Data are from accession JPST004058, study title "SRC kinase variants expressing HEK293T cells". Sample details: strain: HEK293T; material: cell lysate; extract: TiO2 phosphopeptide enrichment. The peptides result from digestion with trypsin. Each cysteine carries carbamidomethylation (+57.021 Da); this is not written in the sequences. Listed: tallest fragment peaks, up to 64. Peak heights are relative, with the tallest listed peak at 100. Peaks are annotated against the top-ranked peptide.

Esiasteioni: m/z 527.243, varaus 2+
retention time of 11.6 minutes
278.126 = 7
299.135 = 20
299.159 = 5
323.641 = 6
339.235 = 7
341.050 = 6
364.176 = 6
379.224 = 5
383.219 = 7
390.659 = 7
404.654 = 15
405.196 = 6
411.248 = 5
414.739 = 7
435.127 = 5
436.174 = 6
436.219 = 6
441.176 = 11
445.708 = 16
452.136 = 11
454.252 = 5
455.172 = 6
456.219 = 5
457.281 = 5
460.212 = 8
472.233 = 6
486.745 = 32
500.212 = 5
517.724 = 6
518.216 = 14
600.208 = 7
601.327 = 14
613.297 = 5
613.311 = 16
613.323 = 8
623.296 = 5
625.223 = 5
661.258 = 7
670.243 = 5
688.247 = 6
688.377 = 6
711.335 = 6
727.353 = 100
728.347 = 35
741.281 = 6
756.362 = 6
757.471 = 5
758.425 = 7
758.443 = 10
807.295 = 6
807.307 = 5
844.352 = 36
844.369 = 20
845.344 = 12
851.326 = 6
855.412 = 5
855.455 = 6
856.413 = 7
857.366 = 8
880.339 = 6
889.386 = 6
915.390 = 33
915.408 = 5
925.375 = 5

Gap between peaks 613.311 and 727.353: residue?
A difference of 114.042 is observed; it matches asparagine (N), residue mass 114.043.

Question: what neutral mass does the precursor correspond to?
Result 1052.471 Da; calc: (m/z − 1.00728) × 2.

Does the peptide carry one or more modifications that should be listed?
Negative.

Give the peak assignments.
411.25  y3 +VHR
613.31  y5 +SD
727.35  y6 +N
364.18  y6^2
445.71  y7^2 +Y
441.18  b3 +YYN
625.22  b5-18
299.14  a2

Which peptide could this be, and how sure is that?
1. YYNSDVHR (confidence 0.98)

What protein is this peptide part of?
Spermidine synthase (SRM, P19623), residues 278 to 285.

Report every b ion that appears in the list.
b3.

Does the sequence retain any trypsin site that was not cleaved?
Missed cleavages: none.

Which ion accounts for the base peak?
mz=727.353; ion=y6; description=the last 6 residues (NSDVHR), charge 1+